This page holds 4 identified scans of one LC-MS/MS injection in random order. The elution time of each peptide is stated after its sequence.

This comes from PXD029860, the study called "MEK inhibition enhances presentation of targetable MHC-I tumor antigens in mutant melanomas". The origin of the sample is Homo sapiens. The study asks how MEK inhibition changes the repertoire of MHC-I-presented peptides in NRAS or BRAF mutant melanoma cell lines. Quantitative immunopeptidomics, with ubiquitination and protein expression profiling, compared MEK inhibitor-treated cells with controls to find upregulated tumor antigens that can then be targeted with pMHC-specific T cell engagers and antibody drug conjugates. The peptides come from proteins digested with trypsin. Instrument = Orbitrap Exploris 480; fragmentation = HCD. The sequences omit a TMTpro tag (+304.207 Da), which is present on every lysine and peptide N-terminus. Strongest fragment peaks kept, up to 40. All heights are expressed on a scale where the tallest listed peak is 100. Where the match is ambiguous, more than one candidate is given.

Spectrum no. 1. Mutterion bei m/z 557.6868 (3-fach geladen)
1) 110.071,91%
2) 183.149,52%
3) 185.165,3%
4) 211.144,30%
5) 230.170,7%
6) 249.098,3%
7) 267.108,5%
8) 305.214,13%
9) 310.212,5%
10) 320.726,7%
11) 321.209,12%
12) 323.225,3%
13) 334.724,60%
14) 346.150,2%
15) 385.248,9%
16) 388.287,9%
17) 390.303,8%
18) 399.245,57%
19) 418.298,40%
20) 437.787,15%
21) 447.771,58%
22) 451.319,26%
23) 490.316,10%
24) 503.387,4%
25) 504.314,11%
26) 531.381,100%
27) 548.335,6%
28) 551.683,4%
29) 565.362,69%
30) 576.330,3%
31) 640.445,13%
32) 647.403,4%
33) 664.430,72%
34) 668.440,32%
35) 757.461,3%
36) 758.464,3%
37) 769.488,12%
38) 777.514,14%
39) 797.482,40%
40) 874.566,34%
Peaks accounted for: y1 at 451.319 | y2 at 565.362 | y3 at 664.430 | y4 at 777.514 | y5 at 874.566 | y5 2+ at 437.787 | b1 at 418.298 | b2 at 531.381 | b3 at 668.440 | b3 2+ at 334.724 | b4 at 797.482 | b4 2+ at 399.245 | b5 2+ at 447.771 | b6 2+ at 504.314 | y2-NH3 at 548.335 | y3-NH3 at 647.403 | a1 at 390.303 | a2 at 503.387 | a3 at 640.445 | a4 at 769.488 | precursor-H2O 3+ at 551.683 | internal PI-CO at 183.149 | internal PI at 211.144 | internal HE-H2O at 249.098 | internal HE at 267.108 | internal PIV at 310.212 | Imm-H at 110.071 | whole tag at 305.214
Call: LLHEPIVNK - 99%
Recorded at 63.4 min

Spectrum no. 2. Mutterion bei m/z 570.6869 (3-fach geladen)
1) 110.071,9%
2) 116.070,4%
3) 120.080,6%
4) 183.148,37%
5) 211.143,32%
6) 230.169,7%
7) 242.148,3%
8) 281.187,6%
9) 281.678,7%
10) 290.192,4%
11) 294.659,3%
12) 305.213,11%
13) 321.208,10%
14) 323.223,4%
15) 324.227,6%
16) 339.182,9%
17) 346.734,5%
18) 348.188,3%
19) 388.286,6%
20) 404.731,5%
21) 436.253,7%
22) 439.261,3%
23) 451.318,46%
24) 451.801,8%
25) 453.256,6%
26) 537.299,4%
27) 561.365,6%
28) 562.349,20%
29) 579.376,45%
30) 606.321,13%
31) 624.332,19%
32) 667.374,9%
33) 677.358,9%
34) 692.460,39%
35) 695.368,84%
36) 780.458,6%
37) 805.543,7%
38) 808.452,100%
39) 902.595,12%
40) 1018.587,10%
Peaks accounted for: y1 at 451.318 | y2 at 579.376 | y2 2+ at 290.192 | y3 at 692.460 | y3 2+ at 346.734 | y4 at 805.543 | y5 at 902.595 | y5 2+ at 451.801 | b1 at 436.253 | b2 at 537.299 | b3 at 624.332 | b4 at 695.368 | b5 at 808.452 | b7 at 1018.587 | y2-H2O at 561.365 | y2-NH3 at 562.349 | y2-NH3 2+ at 281.678 | b3-H2O at 606.321 | b4-H2O at 677.358 | a4 at 667.374 | a5 at 780.458 | internal LP-CO at 183.148 | internal LP at 211.143 | internal IQ at 242.148 | internal LPI at 324.227 | whole tag at 305.213
Call: MTSALPIIQK - 99%
Recorded at 77.8 min

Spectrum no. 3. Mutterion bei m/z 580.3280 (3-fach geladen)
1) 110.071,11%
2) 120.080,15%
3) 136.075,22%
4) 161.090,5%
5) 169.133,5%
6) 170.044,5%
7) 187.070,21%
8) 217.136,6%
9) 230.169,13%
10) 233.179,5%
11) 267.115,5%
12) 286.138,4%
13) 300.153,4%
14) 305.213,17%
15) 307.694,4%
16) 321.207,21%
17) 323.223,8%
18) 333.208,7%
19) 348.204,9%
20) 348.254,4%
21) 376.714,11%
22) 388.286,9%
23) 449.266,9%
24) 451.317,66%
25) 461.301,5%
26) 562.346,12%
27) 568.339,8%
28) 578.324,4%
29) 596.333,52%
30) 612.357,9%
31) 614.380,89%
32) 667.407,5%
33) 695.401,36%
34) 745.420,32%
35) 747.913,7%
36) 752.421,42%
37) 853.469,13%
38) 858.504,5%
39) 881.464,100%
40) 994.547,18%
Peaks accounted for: y1 at 451.317 | y2 at 614.380 | y2 2+ at 307.694 | y3 at 745.420 | y4 at 858.504 | b2 at 449.266 | b3 at 596.333 | b4 at 695.401 | b5 at 752.421 | b6 at 881.464 | b7 at 994.547 | b3-H2O at 578.324 | a3 at 568.339 | a4 at 667.407 | a6 at 853.469 | internal GE at 187.070 | internal VGE at 286.138 | internal GEL at 300.153 | Imm-F at 120.080 | Imm-Y at 136.075 | whole tag at 305.213
Call: GSFVGELMYK - 99%
Recorded at 81.1 min

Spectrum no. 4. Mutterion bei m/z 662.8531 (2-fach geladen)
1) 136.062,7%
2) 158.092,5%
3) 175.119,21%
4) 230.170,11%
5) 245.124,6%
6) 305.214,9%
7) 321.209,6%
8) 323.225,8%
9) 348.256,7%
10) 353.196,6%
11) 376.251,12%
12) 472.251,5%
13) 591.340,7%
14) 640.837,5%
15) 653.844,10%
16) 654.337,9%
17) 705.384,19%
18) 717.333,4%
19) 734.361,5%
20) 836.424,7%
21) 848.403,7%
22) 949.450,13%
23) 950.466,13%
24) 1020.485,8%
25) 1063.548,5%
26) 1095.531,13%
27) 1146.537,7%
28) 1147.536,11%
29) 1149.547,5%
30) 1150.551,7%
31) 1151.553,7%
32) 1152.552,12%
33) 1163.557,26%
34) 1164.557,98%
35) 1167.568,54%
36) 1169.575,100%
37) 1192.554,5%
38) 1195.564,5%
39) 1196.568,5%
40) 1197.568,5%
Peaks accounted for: y1 at 175.119 | y6 at 734.361 | y7 at 848.403 | y8 at 949.450 | b1 at 376.251 | b3 at 591.340 | b4 at 705.384 | b5 at 836.424 | b6 at 950.466 | b7 at 1063.548 | y1-NH3 at 158.092 | y2-NH3 at 245.124 | y4-NH3 at 472.251 | y6-NH3 at 717.333 | a1 at 348.256 | precursor-H2O 2+ at 653.844 | precursor-NH3 2+ at 654.337 | whole tag at 305.214
Call: ATNNMNLSR - 99%
Recorded at 41.5 min